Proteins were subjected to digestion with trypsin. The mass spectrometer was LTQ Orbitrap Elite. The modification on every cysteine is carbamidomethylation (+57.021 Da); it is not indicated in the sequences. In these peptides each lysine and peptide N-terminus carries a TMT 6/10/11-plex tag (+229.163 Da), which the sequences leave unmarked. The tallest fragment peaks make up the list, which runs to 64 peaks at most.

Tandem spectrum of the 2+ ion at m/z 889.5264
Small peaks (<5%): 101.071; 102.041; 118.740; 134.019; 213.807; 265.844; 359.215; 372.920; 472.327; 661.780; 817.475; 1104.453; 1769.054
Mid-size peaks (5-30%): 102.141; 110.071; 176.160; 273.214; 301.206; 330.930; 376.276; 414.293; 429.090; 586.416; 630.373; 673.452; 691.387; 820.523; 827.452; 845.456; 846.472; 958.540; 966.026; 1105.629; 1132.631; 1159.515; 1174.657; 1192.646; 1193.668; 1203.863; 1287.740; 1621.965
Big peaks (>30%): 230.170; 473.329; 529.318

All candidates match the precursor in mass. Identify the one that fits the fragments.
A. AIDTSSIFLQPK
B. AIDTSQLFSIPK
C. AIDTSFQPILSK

It's B: AIDTSQLFSIPK. Matches among the b and y ions: 6 for A, 13 for B and 5 for C.

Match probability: 0.99
Peak labels: 376.28 = y1 +K, 473.33 = y2 +P, 586.42 = y3 +I, 673.45 = y4 +S, 820.52 = y5 +F, 301.21 = b1 +A, 414.29 = b2 +I, 529.32 = b3 +D, 630.37 = b4 +T, 845.46 = b6 +SQ, 958.54 = b7 +L, 1105.63 = b8 +F, 1192.65 = b9 +S, 827.45 = b6-H2O, 1287.74 = b10-H2O, 273.21 = a1, 101.07 = immonium Q, 230.17 = whole tag